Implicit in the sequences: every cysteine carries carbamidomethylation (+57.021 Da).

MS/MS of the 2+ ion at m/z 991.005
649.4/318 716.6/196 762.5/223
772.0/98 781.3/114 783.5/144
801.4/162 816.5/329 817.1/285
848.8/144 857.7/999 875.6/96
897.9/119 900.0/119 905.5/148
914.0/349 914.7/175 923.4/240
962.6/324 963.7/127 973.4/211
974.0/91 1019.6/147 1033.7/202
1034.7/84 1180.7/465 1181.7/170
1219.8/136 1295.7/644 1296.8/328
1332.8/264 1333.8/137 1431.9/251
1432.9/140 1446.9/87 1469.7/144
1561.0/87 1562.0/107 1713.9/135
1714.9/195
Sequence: WYAEK(+8.01)DFASLLHEDLK(+8.01)
Reliability: confident, 99%
Other possibilities: none found
Modified residues: a heavy SILAC label on K5 and a heavy SILAC label on K16
Chemical formula: C80[13C]12H133N17[15N]4O27
Cleavages seen: 14 of 15
Ion assignments: 857.7: b14^2, 1295.7: y11, 1180.7: y10, 914.0: b15^2, 816.5: y14^2, 1296.8: y11 13C, 962.6: y8, 649.4: y5, 1332.8: b11, 1431.9: y12, 762.5: y6, 1033.7: y9, 716.6: y12^2, 1181.7: y10 13C, 801.4: b6, 1019.6: b8, 783.5: b6-18, 1469.7: b12, 1432.9: y12 13C, 1333.8: b11 13C, 1219.8: b10, 1713.9: b14, 963.7: y8 13C, 897.9: y15^2, 781.3: y13^2, 875.6: y7, 1561.0: y13, 1034.7: y9 13C

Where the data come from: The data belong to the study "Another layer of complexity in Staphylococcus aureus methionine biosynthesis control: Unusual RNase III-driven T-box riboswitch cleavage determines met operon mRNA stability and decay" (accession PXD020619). This one is from Staphylococcus aureus subsp. aureus str. Newman. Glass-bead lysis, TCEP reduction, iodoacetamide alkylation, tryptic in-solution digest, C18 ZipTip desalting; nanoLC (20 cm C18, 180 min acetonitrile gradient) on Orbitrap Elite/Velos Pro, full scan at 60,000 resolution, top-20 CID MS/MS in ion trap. The sample was digested using trypsin. The fragments were produced by CID. MS2 resolution: low (0.5 m/z tolerance).